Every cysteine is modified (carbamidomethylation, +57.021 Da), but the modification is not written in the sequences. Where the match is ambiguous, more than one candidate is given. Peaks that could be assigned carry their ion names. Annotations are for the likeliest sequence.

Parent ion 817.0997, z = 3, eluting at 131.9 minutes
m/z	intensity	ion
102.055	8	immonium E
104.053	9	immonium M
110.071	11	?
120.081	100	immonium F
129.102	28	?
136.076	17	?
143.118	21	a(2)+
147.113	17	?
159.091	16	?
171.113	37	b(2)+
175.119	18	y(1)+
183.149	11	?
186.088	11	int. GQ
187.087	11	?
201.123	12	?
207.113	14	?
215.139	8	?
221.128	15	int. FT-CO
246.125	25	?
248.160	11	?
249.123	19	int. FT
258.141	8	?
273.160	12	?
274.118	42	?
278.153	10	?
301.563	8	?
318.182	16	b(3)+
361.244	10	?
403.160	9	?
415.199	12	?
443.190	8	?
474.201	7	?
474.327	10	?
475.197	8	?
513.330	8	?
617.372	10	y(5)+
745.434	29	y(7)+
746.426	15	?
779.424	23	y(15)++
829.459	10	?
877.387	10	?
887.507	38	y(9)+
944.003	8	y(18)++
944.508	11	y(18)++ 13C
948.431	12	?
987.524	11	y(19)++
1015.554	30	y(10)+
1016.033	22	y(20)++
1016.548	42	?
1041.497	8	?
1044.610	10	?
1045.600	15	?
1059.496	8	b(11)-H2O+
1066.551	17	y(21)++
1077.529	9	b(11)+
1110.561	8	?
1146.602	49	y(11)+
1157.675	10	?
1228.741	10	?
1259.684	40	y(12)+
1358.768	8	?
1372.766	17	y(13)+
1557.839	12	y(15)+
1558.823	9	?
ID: VAFTGSTEVGQIIMQAAGASNLKR, very strong
Mods: none
Backbone bonds with an ion: 14 of 23
Protein: Omega-crystallin (DPMN_103498, A0A9D4K2E0)
Location: 238-261
Stretches of unproven order: V1-A2, T7-V9, G10-Q11, G18-A19, S20-K23

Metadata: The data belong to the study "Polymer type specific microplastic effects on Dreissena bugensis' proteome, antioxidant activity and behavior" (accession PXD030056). The sample was taken from Dreissena rostriformis bugensis. Conditions of this sample: material: digestive gland. Enzyme used for proteolysis: trypsin. Spectrometer: Q Exactive HF-X.